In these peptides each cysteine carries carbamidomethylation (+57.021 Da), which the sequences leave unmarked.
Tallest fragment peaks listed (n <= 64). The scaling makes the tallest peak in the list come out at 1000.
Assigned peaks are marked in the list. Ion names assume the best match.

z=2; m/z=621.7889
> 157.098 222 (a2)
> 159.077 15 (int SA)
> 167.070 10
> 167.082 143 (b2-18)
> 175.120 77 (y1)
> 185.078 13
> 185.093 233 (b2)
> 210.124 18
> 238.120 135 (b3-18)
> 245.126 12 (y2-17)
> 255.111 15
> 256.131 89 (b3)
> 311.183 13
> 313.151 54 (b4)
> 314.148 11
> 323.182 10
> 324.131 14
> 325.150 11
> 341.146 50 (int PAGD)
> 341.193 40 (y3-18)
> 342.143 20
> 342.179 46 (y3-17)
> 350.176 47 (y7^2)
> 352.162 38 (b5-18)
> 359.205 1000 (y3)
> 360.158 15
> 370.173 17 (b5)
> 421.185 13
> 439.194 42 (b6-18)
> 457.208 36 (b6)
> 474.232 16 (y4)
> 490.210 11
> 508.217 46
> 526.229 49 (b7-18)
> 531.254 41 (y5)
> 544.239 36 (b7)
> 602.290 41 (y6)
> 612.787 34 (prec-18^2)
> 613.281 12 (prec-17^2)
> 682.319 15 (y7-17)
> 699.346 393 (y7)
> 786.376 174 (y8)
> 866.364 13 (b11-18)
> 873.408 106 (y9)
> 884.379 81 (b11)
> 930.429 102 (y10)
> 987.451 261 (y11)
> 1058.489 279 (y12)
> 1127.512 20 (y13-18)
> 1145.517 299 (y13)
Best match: PSAGGSSPAGDPSR, 99%
Molecular formula: C49H79N17O21
Calculated mass: 1241.5636 Da
Share of listed intensity explained: 95%
Backbone bonds with an ion: 12 of 13
Protein's organism: Ruegeria pomeroyi
Precursor neutral mass: 1241.563 Da
Residues whose order the peaks leave open: P12-S13

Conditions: Species listed for the study: Alteromonas macleodii and Ruegeria pomeroyi DSS-3. Conditions of this sample: strain: DSS-3; material: cells; medium: acetate. enzyme=trypsin. Note that the instrument was Orbitrap Fusion.